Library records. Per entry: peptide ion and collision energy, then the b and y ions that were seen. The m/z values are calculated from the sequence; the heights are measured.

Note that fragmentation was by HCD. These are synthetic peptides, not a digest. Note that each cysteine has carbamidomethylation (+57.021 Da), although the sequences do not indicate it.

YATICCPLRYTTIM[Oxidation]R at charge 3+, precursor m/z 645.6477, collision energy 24
175.119 40 y1
235.108 246 b2
336.155 100 b3
478.753 19 y7(2+)
536.286 24 y4
583.821 71 y9(2+)
637.334 93 y5
649.805 17 b10(2+)
663.836 150 y10(2+)
743.852 787 y11(2+)
800.394 369 y12(2+)
800.397 369 y6
850.918 999 y13(2+)
886.436 266 y14(2+)

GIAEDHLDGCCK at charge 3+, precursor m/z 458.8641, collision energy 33
147.113 107 y1
171.113 184 b2
242.150 18 b3
307.143 116 y2
445.186 224 y7(2+)
467.174 21 y3
486.219 18 b5
502.700 250 y8(2+)
524.196 163 y4
567.221 97 y9(2+)
602.740 999 y10(2+)
639.223 238 y5
752.307 181 y6
889.365 41 y7
1004.392 40 y8

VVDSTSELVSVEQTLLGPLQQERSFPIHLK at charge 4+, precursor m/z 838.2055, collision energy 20
147.113 3 y1
199.144 90 b2
314.171 29 b3
401.203 11 b4
502.251 14 b5
531.635 13 y13(3+)
588.337 15 y15(3+)
589.283 8 b6
607.393 9 y5
626.032 11 y16(3+)
627.851 7 y10(2+)
659.714 10 y17(3+)
691.881 8 y11(2+)
702.400 17 y18(3+)
718.325 31 b7
745.415 15 y19(3+)
796.949 309 y13(2+)
807.448 21 y21(3+)
825.460 999 y14(2+)
831.409 93 b8
840.471 15 y22(3+)
878.166 8 y23(3+)
882.002 626 y15(2+)
930.478 153 b9
938.544 135 y16(2+)
950.190 9 y25(3+)
989.068 99 y17(2+)
1012.884 8 y27(3+)
1017.510 24 b10
1051.226 66 y28(3+)
1053.097 49 y18(2+)
1116.578 13 b11
1117.618 47 y19(2+)
1167.152 12 y20(2+)
1210.668 35 y21(2+)
1245.621 18 b12
1260.203 15 y22(2+)
1316.745 7 y23(2+)
1474.727 13 b14

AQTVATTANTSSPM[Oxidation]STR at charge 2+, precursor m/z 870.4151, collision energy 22
175.119 108 y1
200.103 199 b2
276.167 60 y2
301.151 286 b3
363.199 106 y3
400.219 285 b4
471.256 354 b5
572.304 225 b6
607.287 999 y5
635.291 33 y12(2+)
670.809 90 y13(2+)
673.352 178 b7
694.319 679 y6
720.343 139 y14(2+)
744.389 238 b8
770.867 397 y15(2+)
781.351 558 y7
834.896 36 y16(2+)
858.432 175 b9
882.399 507 y8
959.479 277 b10
996.441 919 y9
1046.511 183 b11
1067.479 796 y10
1133.543 230 b12
1168.526 720 y11
1269.574 841 y12
1340.611 888 y13
1377.631 51 b14
1439.679 149 y14
1464.663 15 b15
1540.727 160 y15
1565.711 38 b16

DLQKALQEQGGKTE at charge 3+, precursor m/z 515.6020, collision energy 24
148.060 129 y1
229.118 415 b2
249.108 76 y2
310.156 123 y6(2+)
335.200 38 b6(2+)
357.177 115 b3
374.677 85 y7(2+)
377.203 36 y3
399.229 212 b7(2+)
434.225 132 y4
438.707 111 y8(2+)
463.751 221 b8(2+)
485.272 42 b4
491.246 999 y5
495.249 42 y9(2+)
527.780 60 b9(2+)
530.767 33 y10(2+)
556.309 144 b5
594.815 371 y11(2+)
619.305 280 y6
658.844 711 y12(2+)
669.393 288 b6
699.373 60 b13(2+)
748.347 310 y7
797.452 219 b7
876.406 9 y8
926.494 104 b8
1060.527 14 y10

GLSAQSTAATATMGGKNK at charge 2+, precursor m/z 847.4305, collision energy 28
171.113 85 b2
258.145 106 b3
261.156 70 y2
329.182 69 b4
446.272 95 y4
457.241 119 b5
503.294 193 y5
544.273 112 b6
634.334 92 y6
683.343 241 y14(2+)
718.862 231 y15(2+)
735.382 322 y7
762.378 774 y16(2+)
787.394 68 b9
806.419 312 y8
907.467 541 y9
959.479 777 b11
978.504 714 y10
1049.541 651 y11
1150.589 607 y12
1237.620 999 y13
1365.679 290 y14

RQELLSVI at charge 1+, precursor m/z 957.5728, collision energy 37
285.167 396 b2
414.210 999 b3
640.378 222 b5
727.410 325 b6
826.478 260 b7

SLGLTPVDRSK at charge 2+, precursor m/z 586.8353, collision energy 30
147.113 113 y1
201.123 210 b2
258.145 347 b3
351.201 142 y6(2+)
371.229 55 b4
390.246 78 y3
401.725 126 y7(2+)
472.277 111 b5
486.777 178 y9(2+)
505.273 32 y4
543.319 47 y10(2+)
604.341 19 y5
701.394 999 y6
802.442 463 y7
915.526 67 y8
972.547 313 y9

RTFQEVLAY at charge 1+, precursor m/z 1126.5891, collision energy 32
533.283 173 b4
662.326 999 b5
761.394 251 b6
874.478 262 b7
945.515 663 b8

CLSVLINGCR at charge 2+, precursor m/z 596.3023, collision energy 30
175.119 57 y1
274.122 300 b2
361.154 218 b3
392.171 64 y3
460.222 50 b4
506.214 260 y4
573.307 45 b5
619.298 407 y5
686.391 8 b6
732.382 546 y6
831.451 241 y7
918.483 999 y8
1031.567 40 y9